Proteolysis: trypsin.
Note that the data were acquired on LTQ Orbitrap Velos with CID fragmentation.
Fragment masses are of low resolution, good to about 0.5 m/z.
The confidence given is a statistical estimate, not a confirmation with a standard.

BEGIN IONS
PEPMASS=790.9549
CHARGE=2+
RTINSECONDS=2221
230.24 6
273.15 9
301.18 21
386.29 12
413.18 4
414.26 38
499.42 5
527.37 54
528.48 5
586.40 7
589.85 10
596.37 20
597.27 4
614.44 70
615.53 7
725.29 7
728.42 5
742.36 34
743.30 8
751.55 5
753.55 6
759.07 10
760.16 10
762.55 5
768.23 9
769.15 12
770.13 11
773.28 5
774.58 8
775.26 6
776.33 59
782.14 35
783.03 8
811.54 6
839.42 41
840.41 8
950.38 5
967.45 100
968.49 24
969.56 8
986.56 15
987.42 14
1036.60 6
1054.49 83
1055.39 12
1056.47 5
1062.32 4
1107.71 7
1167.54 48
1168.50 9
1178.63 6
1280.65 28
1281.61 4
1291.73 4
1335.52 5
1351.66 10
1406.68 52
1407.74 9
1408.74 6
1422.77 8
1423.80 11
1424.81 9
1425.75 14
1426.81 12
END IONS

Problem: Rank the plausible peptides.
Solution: [TMT6plex]-ALLSPQPGNALDR
Confidence: 0.99

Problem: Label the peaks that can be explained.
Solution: 742.36 [y7]; 967.45 [y9 +PQ]; 1054.49 [y10 +S]; 1167.54 [y11 +L]; 1280.65 [y12 +L]; 301.18 [b1 +[TMT6plex]-A]; 414.26 [b2 +L]; 527.37 [b3 +L]; 614.44 [b4 +S]; 839.42 [b6 +PQ]; 1107.71 [b9 +PGN]; 1178.63 [b10 +A]; 1291.73 [b11 +L]; 1406.68 [b12 +D]; 725.29 [y7-NH3]; 950.38 [y9-NH3]; 1036.60 [y10-H2O]; 596.37 [b4-H2O]; 273.15 [a1]; 386.29 [a2]; 499.42 [a3]; 586.40 [a4]; 811.54 [a6]; 782.14 [precursor-H2O++]; 528.48 [b3 13C]; 597.27 [b4-H2O 13C]; 615.53 [b4 13C]; 743.30 [y7 13C]; 840.41 [b6 13C]; 968.49 [y9 13C]; 1055.39 [y10 13C]; 1168.50 [y11 13C]; 1281.61 [y12 13C]; 1407.74 [b12 13C]

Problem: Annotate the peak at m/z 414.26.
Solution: m/z 414.26 is identified as b2, representing the first 2 residues (AL), charge 1+.